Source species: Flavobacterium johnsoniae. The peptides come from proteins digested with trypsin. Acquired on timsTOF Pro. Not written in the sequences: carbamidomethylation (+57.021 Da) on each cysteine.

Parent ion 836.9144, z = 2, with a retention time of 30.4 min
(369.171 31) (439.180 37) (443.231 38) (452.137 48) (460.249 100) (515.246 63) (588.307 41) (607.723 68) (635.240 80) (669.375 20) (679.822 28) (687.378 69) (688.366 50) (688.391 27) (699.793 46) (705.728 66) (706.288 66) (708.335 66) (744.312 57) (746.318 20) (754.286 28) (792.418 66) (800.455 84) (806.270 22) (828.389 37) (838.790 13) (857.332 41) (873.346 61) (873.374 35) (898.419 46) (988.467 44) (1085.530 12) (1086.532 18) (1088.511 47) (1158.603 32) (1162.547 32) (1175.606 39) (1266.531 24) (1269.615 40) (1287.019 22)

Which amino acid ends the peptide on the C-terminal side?
Lysine [K].

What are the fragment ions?
| m/z | ion |
|---|---|
| 460.249 | y4+ |
| 800.455 | y7+ |
| 687.378 | y6+ |
| 708.335 | y12++ |
| 515.246 | b5+ |
| 873.346 | b8+ |
| 744.312 | b7+ |
| 588.307 | y5+ |
| 1269.615 | y11-NH3+ |
| 443.231 | y4-NH3+ |
| 828.389 | precursor-NH3++ |
| 369.171 | b4-H2O+ |
| 1085.530 | b10+ |

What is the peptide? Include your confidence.
SGLEQNDEIVQNAQK (0.99)

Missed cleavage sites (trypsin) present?
Count: 0.

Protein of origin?
UDP-glycosyltransferase (Fjoh_0303, A5FN72), residues 425 to 439.